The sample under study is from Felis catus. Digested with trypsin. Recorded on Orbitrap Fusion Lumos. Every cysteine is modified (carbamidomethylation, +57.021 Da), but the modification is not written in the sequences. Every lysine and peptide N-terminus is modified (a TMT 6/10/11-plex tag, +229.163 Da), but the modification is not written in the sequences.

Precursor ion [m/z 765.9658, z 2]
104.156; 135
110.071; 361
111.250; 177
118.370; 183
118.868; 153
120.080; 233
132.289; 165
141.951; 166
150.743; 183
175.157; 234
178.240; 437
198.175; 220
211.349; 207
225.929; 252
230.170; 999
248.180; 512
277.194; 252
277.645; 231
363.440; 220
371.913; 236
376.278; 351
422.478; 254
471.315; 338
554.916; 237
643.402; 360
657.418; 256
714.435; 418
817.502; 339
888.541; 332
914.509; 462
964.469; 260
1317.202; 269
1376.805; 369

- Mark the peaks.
  376.278 -> y1 +K, 817.502 -> y5, 888.541 -> y6 +A, 471.315 -> b2 +IQ, 643.402 -> b4 +TA, 714.435 -> b5 +A, 230.170 -> cleaved tag

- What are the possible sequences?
  1. IQTAAAELQK (0.99)

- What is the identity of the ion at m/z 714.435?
  Assignment for m/z 714.435: b5, i.e. the first 5 residues (IQTAA), charge 1+.